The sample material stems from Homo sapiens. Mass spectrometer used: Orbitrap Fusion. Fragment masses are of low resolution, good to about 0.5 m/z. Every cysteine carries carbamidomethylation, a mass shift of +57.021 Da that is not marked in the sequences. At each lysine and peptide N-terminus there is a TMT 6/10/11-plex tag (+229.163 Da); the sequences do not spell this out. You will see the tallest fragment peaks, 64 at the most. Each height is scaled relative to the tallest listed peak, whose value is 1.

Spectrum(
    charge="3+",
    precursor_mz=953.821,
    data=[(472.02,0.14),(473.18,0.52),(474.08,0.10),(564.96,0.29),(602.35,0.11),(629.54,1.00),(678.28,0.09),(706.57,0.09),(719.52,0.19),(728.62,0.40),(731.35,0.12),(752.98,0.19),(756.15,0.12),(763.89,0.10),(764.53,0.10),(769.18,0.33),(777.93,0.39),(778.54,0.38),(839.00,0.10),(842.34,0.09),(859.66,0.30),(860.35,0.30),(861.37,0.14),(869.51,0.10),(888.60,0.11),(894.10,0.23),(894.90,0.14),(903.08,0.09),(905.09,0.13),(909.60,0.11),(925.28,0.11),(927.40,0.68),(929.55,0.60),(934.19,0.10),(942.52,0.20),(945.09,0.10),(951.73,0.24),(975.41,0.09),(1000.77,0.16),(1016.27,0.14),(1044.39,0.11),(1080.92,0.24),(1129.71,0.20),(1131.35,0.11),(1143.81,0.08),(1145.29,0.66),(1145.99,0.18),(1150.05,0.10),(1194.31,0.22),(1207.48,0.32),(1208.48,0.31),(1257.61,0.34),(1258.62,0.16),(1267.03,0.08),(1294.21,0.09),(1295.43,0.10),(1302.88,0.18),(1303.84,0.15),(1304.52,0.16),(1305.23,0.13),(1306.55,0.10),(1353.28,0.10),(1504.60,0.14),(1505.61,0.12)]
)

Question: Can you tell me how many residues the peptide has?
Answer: 18 residues in total.

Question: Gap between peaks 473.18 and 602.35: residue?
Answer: The spacing of 129.17 matches glutamate (E), whose residue mass is 129.04.

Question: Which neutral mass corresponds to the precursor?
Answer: That works out to 2858.441 Da: (m/z − 1.00728) × 3.

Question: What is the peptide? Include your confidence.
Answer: LLKEGEEPTVYS[Phospho]DEEEPK
How sure: 0.99

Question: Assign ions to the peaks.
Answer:
mz,ion
473.18,y2 +PK
602.35,y3 +E
731.35,y4 +E
860.35,y5 +E
975.41,y6 +D
942.52,b4
472.02,b4²⁺
564.96,b6²⁺ +GE
1257.61,b7 +E
629.54,b7²⁺
728.62,b9²⁺ +PT
777.93,b10²⁺ +V
859.66,b11²⁺ +Y
1000.77,b13²⁺ +S[Phospho]D
1129.71,b15²⁺ +EE
1194.31,b16²⁺ +E
842.34,y5-H2O
1044.39,y7-H3PO4
1207.48,y8-H3PO4
1306.55,y9-H3PO4
1504.60,y11-H3PO4
719.52,b9-H2O²⁺
894.10,b12-H3PO4²⁺
951.73,b13-H3PO4²⁺
1016.27,b14-H3PO4²⁺
1145.29,b16-H3PO4²⁺
752.98,y11-H3PO4²⁺ or y10²⁺
474.08,y2 iso1
861.37,y5 iso1
1258.62,b7 iso1

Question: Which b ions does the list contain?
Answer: b4, b6, b7, b9, b10, b11, b13, b15 and b16.

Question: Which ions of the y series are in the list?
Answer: y2, y3, y4, y5 and y6.

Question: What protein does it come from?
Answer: Membrane-associated progesterone receptor component 1 (PGRMC1, O00264), residues 170 to 187.